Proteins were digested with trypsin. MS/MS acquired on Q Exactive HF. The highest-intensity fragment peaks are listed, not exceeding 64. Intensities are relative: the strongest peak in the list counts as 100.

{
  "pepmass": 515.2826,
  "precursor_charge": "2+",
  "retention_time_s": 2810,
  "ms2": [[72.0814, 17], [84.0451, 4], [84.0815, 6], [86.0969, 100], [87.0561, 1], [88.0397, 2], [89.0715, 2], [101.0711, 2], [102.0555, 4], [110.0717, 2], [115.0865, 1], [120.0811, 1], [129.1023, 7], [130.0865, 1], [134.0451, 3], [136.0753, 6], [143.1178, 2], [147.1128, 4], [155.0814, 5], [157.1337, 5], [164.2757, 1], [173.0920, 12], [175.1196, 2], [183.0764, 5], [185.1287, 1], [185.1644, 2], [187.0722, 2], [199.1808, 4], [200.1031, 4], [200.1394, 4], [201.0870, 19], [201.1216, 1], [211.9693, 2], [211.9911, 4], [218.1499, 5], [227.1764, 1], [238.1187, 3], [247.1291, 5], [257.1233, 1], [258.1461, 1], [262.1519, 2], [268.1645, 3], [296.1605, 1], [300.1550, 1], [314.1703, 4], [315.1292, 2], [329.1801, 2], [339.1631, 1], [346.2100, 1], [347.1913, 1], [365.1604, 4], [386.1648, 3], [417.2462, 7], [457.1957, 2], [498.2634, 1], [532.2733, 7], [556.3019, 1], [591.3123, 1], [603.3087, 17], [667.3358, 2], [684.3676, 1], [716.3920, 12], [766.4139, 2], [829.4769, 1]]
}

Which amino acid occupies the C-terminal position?
Lysine (K).

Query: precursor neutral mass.
With 1.00728 as the proton mass, (m/z − 1.00728) × 2 = 1028.551 Da.

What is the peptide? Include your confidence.
EAILADAQAK [almost certain, 99%]

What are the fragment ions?
immonium E-H2O at 84.0451, immonium K-NH3 at 84.0815, immonium L/I at 86.0969, immonium D at 88.0397, immonium Q at 101.0711, a1 at 102.0555, y1-H2O at 129.1023, y1-NH3 at 130.0865, y1 at 147.1128, int AI-CO at 157.1337, a2 at 173.0920, b2-H2O at 183.0764, int AI at 185.1287, int AD at 187.0722, int IL-CO at 199.1808, int AQ at 200.1031, y2-H2O at 200.1394, b2 at 201.0870, y2-NH3 at 201.1216, y2 at 218.1499, int IL at 227.1764, b3-H2O at 296.1605, int LAD at 300.1550, b3 at 314.1703, int DAQ at 315.1292, y3-NH3 at 329.1801, y3 at 346.2100, int ADAQ at 386.1648, y4 at 417.2462, y5 at 532.2733, y6 at 603.3087, y7 at 716.3920, y8 at 829.4769

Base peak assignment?
m/z 86.0969 corresponds to immonium L/I, i.e. the immonium ion of leucine or isoleucine.

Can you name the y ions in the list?
y1, y2, y3, y4, y5, y6, y7 and y8.